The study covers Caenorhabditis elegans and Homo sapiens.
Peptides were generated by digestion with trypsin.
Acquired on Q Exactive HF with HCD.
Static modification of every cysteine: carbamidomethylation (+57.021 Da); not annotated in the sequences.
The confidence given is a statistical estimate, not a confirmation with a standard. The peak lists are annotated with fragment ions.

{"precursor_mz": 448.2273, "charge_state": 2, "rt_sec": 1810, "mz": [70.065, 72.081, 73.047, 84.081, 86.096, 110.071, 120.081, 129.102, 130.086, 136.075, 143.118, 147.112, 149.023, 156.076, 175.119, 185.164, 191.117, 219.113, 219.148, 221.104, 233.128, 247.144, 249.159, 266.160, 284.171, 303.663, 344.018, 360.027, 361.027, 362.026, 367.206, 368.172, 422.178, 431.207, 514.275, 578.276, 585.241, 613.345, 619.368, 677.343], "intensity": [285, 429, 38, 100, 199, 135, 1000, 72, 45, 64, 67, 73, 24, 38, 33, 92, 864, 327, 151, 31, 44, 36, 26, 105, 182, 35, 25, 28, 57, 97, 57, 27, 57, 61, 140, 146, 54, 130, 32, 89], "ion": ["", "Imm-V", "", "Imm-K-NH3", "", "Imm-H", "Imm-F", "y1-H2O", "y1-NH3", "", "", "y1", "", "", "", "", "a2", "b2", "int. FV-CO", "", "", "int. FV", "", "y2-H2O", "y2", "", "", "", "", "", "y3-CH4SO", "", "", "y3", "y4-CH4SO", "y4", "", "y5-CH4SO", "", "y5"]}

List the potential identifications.
AFVFM[+15.9949]HK
Reliability: 0.99

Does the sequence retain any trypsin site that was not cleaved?
None were missed.

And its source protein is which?
Pre-mRNA-splicing factor SYF1 (XAB2, Q9HCS7, Homo sapiens), residues 102 to 108.

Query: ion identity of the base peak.
The ion Imm-F accounts for m/z 120.081: the immonium ion of phenylalanine.

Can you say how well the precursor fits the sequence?
The mass error is -2.4 ppm, as the calculated m/z is 448.2284.